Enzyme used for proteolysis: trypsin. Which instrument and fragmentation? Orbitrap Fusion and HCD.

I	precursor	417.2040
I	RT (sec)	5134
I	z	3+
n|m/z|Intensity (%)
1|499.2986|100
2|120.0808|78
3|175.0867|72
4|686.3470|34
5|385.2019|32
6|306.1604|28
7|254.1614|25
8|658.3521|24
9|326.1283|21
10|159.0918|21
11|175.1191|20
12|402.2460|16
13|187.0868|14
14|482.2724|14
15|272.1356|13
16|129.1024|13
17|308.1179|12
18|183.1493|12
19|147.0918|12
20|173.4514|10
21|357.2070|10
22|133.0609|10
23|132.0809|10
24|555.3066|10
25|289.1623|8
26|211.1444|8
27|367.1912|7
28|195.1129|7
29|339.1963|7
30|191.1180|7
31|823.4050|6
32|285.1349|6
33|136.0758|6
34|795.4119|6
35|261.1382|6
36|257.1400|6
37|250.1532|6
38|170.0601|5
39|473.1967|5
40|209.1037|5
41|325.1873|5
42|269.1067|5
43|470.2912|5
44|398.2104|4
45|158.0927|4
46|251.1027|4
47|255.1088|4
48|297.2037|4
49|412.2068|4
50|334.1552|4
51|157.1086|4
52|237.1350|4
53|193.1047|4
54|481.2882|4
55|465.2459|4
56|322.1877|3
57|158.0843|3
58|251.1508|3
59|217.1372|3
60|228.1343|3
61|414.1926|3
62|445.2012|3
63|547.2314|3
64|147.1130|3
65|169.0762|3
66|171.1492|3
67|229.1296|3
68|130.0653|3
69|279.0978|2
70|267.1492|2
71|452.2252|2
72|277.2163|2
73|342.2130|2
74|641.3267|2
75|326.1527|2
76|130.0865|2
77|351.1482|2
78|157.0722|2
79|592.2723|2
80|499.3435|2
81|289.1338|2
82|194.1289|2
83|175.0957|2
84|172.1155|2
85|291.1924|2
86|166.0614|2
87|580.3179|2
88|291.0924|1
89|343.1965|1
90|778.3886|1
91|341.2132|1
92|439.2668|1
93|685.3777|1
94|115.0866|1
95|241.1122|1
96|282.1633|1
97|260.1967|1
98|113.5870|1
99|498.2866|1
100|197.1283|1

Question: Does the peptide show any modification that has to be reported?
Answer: None to report.

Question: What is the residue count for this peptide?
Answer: Length: 10 residues.

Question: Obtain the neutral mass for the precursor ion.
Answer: 1248.590 Da, the result of (m/z minus 1.00728) times 3.

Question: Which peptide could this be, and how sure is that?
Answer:
- RPMIGMHFFN (confidence 99%)

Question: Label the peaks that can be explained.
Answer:
imm(F)	120.0808
y1	133.0609
b3²⁺	193.1047
b2-NH3	237.1350
b2	254.1614
internal-GMH	326.1283
a3	357.2070
b3-H2O	367.1912
b3	385.2019
b7²⁺	412.2068
a4	470.2912
internal-GMHF	473.1967
b4	498.2866
y4-NH3	547.2314
b5	555.3066
a6	658.3521
b6	686.3470
a7	795.4119
b7	823.4050

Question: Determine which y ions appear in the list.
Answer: y1.

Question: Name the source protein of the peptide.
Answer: 3-hydroxyacyl-CoA dehydrogenase, NAD binding domain protein (hbd, D5RAC0), residues 129 to 138.